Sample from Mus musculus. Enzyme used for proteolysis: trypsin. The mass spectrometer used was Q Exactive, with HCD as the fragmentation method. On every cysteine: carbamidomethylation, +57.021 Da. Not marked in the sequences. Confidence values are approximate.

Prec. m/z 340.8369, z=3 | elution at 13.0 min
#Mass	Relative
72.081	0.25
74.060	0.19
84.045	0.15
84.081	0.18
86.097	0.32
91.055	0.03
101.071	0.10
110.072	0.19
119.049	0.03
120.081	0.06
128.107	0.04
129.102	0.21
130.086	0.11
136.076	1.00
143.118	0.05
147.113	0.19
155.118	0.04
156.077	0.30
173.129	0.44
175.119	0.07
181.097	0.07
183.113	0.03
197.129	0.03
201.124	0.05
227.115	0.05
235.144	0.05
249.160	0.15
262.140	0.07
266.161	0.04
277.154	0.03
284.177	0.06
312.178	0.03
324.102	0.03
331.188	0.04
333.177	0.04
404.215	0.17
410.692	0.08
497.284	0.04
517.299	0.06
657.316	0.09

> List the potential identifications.
TVYCNVHK [0.99]

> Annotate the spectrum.
72.081 = V immonium; 74.060 = y1++; 84.081 = K-NH3 immonium; 110.072 = H immonium; 129.102 = y1-H2O+; 130.086 = y1-NH3+; 136.076 = Y immonium; 147.113 = y1+; 173.129 = a2+; 183.113 = b2-H2O+; 201.124 = b2+; 266.161 = y2-H2O+; 324.102 = int(YC); 410.692 = y6++; 497.284 = y4+; 657.316 = y5+

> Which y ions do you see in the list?
y1, y4, y5 and y6.

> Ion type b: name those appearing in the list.
b2.

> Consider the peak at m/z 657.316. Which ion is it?
At m/z 657.316 the ion is y5+, which denotes the last 5 residues (CNVHK), charge 1+.

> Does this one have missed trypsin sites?
Missed sites: 0.